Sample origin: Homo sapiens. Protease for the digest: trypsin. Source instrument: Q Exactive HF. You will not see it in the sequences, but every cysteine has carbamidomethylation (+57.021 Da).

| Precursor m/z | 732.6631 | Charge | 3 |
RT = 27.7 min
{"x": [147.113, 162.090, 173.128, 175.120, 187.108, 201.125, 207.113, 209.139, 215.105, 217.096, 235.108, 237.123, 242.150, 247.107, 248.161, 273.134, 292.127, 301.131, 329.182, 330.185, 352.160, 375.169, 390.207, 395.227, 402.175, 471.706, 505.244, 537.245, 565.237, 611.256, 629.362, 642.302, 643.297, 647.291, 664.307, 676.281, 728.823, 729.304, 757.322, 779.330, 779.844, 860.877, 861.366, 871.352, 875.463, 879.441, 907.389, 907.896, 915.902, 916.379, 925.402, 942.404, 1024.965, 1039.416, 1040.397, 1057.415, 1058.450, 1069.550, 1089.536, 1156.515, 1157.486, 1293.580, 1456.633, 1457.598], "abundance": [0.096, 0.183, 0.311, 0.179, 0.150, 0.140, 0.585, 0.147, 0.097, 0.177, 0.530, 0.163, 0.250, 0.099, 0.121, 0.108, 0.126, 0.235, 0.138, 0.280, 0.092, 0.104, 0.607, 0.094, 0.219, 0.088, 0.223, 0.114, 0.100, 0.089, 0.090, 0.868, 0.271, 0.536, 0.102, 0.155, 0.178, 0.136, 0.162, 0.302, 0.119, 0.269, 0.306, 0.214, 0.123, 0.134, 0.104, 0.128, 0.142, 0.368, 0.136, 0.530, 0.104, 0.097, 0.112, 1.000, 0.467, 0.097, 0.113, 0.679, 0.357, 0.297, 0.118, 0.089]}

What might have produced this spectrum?
FSIQYTYHVDANDHDQSR
Confidence: 99%

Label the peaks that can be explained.
1057.415 [y9], 642.302 [y5], 1156.515 [y10], 390.207 [y3], 207.113 [a2], 647.291 [y11++], 235.108 [b2], 942.404 [y8], 916.379 [y15-NH3++], 779.330 [y13++], 1293.580 [y11], 330.185 [b3-H2O], 860.877 [y14++], 242.150 [int(IQ)], 301.131 [int(YH)], 505.244 [y4], 871.352 [y7], 175.120 [y1], 728.823 [y12++], 217.096 [b2-H2O], 757.322 [y6], 187.108 [int(VD-CO)], 915.902 [y15-H2O++], 201.125 [int(SI)], 329.182 [int(SIQ)], 1456.633 [y12], 1040.397 [y9-NH3], 1024.965 [y17++], 1039.416 [y9-H2O], 215.105 [int(VD)], 471.706 [y8++]